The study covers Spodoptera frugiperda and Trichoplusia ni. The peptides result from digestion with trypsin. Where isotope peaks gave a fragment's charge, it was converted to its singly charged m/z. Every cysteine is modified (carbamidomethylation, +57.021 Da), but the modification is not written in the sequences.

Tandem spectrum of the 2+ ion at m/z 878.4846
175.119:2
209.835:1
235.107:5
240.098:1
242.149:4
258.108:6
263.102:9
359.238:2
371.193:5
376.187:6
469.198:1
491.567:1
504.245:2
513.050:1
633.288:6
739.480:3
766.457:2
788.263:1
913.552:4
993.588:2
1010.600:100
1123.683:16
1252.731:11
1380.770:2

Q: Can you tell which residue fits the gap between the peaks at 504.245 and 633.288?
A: The step is 129.043; glutamate (E) has residue mass 129.043 and matches it.

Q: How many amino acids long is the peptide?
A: It has 16 residues.

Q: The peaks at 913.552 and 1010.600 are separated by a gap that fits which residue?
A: A gap of 97.048 fits proline (P), residue mass 97.053.

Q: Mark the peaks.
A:
- y1 +R, 175.119
- y3 +AL, 359.238
- y7, 739.480
- y9 +SS, 913.552
- y10 +P, 1010.600
- y11 +L, 1123.683
- y12 +E, 1252.731
- b2 +DF, 263.102
- b3 +L, 376.187
- b4 +Q, 504.245
- b5 +E, 633.288
- a2, 235.107
- internal-QE-H2O, 240.098
- internal-LQ, 242.149
- internal-QE, 258.108
- internal-LQE, 371.193

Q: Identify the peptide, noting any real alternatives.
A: DFLQELPSSPAVIALR - 99%

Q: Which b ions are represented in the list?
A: b2, b3, b4 and b5.

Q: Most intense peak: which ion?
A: Assignment for m/z 1010.600: y10, i.e. the last 10 residues (PSSPAVIALR), charge 1+.

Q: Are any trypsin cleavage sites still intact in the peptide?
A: No, none.